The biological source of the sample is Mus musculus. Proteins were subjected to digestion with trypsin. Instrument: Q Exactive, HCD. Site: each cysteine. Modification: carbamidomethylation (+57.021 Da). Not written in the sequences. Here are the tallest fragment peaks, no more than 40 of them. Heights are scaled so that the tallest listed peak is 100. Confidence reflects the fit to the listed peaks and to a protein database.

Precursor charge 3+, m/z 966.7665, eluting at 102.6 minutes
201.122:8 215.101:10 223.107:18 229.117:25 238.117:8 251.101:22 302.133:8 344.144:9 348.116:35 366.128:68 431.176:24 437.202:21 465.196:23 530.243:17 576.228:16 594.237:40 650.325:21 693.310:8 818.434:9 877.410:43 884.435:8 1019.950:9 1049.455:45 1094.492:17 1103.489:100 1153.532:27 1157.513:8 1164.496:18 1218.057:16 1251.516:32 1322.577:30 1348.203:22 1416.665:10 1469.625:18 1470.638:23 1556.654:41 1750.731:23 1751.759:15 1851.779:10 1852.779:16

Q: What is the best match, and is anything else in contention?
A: YSDVEVPASVTGHSFASDGDSGTCSPLR
Assignment confidence: very high

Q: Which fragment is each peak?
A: 201.122 -> internal-VT, 215.101 -> internal-DV, 223.107 -> a(2), 229.117 -> internal-VE, 251.101 -> b(2), 302.133 -> internal-SDV, 344.144 -> internal-DVE, 348.116 -> b(3)-H2O, 366.128 -> b(3), 431.176 -> internal-SDVE, 437.202 -> a(4), 465.196 -> b(4), 576.228 -> b(5)-H2O, 594.237 -> b(5), 693.310 -> b(6), 877.410 -> y(8), 1049.455 -> y(10), 1094.492 -> y(22)-H2O++, 1103.489 -> y(22)++, 1164.496 -> y(11), 1251.516 -> y(12), 1469.625 -> y(14), 1470.638 -> y(14) isotope, 1556.654 -> y(15), 1750.731 -> y(17), 1851.779 -> y(18), 1852.779 -> y(18) isotope

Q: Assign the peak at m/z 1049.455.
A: The ion observed at m/z 1049.455 is y(10). It represents the last 10 residues (GDSGTCSPLR), charge 1+.

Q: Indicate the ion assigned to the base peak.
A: The peak at m/z 1103.489 is the ion y(22)++, which here means the last 22 residues (PASVTGHSFASDGDSGTCSPLR), charge 2+.

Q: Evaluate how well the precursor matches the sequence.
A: theoretical_mz=966.7664; error=+0.1 ppm.

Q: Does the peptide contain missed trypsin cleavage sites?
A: The peptide contains none.